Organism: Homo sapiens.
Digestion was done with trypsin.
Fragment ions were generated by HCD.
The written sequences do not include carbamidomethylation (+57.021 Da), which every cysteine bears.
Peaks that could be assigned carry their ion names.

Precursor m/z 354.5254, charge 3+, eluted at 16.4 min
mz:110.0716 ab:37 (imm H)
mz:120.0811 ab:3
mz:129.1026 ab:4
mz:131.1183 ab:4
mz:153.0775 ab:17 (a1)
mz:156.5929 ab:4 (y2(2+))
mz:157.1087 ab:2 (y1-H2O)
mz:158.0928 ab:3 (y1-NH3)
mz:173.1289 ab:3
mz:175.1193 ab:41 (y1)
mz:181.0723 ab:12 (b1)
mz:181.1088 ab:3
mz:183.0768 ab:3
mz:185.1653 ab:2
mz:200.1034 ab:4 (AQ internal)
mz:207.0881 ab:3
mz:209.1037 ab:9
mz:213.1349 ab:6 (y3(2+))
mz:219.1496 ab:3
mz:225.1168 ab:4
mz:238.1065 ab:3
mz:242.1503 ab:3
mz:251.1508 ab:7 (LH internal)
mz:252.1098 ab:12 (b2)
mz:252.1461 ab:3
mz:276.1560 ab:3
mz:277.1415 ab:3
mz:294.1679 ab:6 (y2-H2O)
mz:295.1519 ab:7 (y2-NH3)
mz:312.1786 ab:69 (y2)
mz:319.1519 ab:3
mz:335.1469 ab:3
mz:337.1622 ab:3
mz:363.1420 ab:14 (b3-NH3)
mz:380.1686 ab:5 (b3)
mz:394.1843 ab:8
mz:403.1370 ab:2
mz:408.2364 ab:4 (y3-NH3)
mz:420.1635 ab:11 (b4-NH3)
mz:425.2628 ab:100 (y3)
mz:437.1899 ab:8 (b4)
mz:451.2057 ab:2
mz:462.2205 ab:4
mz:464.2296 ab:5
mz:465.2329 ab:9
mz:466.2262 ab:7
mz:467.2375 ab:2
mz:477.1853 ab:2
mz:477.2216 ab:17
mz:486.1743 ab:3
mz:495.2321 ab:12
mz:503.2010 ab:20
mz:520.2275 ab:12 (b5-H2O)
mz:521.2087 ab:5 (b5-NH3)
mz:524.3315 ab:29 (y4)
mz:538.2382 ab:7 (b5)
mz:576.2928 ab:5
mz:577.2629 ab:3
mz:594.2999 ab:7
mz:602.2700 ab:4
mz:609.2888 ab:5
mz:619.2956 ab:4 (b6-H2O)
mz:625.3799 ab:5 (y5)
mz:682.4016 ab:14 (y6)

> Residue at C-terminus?
Arginine, symbol R.

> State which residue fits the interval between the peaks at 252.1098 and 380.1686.
Gap of 128.0588 observed, consistent with residue mass 128.0586 for glutamine (Q).

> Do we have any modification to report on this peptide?
Yes. The peptide carries the following: carbamylation on the N-terminus.

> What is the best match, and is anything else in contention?
(+43.01)-HAQGTVLHR, probability 99%

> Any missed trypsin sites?
None present.